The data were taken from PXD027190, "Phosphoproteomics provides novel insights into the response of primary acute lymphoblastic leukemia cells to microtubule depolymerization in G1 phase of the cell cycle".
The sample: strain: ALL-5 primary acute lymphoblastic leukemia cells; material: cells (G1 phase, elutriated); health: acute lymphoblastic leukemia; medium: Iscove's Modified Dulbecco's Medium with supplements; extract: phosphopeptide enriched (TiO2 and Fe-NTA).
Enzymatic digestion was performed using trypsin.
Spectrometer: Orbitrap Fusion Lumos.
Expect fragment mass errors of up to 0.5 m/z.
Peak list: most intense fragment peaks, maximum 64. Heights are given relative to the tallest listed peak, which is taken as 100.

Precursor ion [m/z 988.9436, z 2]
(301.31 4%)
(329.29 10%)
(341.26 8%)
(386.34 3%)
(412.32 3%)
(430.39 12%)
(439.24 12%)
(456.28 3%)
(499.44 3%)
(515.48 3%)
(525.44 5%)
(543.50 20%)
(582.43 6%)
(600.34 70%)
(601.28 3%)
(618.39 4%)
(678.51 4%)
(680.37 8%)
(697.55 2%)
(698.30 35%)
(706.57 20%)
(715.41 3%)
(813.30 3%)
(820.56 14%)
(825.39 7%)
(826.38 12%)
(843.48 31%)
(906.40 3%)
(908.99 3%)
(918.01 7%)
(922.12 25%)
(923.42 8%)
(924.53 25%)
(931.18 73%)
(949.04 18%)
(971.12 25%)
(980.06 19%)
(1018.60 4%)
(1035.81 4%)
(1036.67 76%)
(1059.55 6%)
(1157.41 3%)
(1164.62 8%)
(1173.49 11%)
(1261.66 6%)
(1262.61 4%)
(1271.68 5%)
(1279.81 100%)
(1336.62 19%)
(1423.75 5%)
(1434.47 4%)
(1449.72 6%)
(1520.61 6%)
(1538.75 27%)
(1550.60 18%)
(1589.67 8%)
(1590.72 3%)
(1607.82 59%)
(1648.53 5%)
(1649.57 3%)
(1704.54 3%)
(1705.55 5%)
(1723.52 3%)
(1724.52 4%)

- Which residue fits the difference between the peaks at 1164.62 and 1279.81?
  Here the gap is 115.19, a match for aspartate (D) with its residue mass of 115.03.

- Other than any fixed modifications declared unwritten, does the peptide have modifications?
  Affirmative: a TMT 6/10/11-plex tag on the N-terminus and phosphorylation on S13.

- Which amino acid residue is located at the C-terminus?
  Arginine (R).

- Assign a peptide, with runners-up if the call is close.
  1. [TMT6plex]-VTLYNTDQDGSDS[Phospho]PR (high, 99%)

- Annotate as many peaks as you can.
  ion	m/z
b9	1279.81
b7	1036.67
y6-98	600.34
b13-98	1607.82
y6	698.30
y8-98	843.48
b12	1538.75
b3	543.50
b4	706.57
precursor-18^2	980.06
y12-98	1336.62
y14-98	1550.60
b5	820.56
b2	430.39
y3	439.24
y11-98	1173.49
b1	329.29
y3-98	341.26
b8	1164.62
y6-18	680.37
y8-18	923.42
y13-98	1449.72
b9-18	1261.66
y10-98	1059.55
b3-18	525.44
b11	1423.75
b7-18	1018.60
y12	1434.47
a1	301.31
a4	678.51
y6-98 iso1	601.28
y7	813.30
b2-18	412.32
y7-98	715.41
a3	515.48
y4-98	456.28
y10	1157.41

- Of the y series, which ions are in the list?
  y3, y6, y7, y10 and y12.